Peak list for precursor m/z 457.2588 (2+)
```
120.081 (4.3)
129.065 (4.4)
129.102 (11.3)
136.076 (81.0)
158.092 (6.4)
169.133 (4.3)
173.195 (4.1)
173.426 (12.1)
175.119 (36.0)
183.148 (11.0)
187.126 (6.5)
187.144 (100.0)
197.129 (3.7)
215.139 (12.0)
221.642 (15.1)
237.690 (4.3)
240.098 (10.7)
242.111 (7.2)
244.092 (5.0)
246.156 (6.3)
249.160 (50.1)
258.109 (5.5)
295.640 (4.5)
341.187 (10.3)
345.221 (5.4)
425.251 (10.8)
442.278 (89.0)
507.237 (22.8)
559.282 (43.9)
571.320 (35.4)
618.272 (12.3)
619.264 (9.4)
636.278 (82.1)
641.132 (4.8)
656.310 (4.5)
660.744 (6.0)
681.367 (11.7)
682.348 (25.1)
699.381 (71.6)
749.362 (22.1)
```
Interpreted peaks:
mz,ion
158.09,y1-17
175.12,y1
187.14,a2
197.13,b2-18
215.14,b2
221.64,y4(2+)
240.10,int. QE-18
246.16,y2
258.11,int. QE
341.19,y6-18(2+)
345.22,y3
425.25,y4-17
442.28,y4
571.32,y5
681.37,y6-18
682.35,y6-17
699.38,y6
Candidates:
1. TLQEPVAR, 99%
Modified residues: none
Molecular formula: C39H68N12O13
Error: +0.2 ppm
Share of listed intensity explained: 52%
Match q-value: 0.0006
Taxon: Homo sapiens
Observed mass: 912.503 Da
Order not fixed by the main ion series: T1-L2

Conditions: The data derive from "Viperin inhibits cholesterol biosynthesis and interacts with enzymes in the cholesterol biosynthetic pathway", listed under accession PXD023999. Species sampled: Homo sapiens. The study asks how the antiviral protein viperin affects cholesterol biosynthesis and which proteins it binds. FLAG-tagged viperin or empty vector was expressed in HEK293T cells, and anti-FLAG immunoprecipitates were analysed by label-free proteomics in triplicate to define the viperin interactome. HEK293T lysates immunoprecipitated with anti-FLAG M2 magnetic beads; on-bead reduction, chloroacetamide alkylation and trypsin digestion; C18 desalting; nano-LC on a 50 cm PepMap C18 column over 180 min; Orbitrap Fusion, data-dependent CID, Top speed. Sample conditions: strain: HEK293T; material: cells; genotype: 3x-FLAG empty vector; treatment: anti-FLAG pull-down; extract: anti-FLAG immunoprecipitation. Digestion of the proteins employed trypsin. MS/MS on Orbitrap Fusion, fragmentation by HCD.